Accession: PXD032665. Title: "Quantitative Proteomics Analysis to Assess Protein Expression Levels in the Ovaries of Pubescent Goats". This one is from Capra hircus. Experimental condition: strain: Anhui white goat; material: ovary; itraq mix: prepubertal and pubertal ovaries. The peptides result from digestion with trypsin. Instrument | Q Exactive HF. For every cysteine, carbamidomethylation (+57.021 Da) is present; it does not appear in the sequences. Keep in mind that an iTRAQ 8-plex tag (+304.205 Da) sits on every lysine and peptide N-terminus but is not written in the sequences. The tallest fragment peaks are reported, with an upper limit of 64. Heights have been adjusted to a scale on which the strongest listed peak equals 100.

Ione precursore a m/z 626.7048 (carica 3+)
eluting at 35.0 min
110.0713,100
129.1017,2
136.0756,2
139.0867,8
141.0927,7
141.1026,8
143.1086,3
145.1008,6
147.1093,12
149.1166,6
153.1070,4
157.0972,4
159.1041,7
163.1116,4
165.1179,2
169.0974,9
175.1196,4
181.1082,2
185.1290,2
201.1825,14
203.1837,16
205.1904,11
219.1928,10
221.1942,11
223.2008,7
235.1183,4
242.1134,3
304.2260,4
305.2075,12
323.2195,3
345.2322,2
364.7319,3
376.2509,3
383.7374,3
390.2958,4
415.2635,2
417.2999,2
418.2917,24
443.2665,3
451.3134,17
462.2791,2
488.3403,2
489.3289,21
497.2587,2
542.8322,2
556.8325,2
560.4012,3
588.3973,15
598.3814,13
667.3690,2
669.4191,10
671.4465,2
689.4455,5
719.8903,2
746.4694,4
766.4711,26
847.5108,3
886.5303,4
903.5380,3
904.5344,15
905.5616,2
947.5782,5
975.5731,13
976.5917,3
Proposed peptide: IAVTGTGAHPAFK 99%
Molecular formula: C72[13C]14H140N22[15N]2O22
Calculated mass: 1877.0984 Da
Mass error: -3.1 ppm
Share of listed intensity explained: 61%
Backbone bonds with an ion: 12 of 12
From protein: Glutathione peroxidase (GPX7, A0A452G0M7)
Protein's organism: Capra hircus
Order not shown by the fragments: none
What each peak is:
| m/z | ion |
|---|---|
| 110.0713 | imm H |
| 141.1026 | internal PA-CO |
| 169.0974 | internal PA |
| 235.1183 | internal HP |
| 383.7374 | y4++ |
| 390.2958 | a1+ |
| 418.2917 | b1+ |
| 451.3134 | y1+ |
| 489.3289 | b2+ |
| 560.4012 | a3+ |
| 588.3973 | b3+ |
| 598.3814 | y2+ |
| 669.4191 | y3+ |
| 671.4465 | b4-H2O+ |
| 689.4455 | b4+ |
| 746.4694 | b5+ |
| 766.4711 | y4+ |
| 847.5108 | b6+ |
| 886.5303 | b7-H2O+ |
| 903.5380 | y5+ |
| 904.5344 | b7+ |
| 947.5782 | a8+ |
| 975.5731 | b8+ |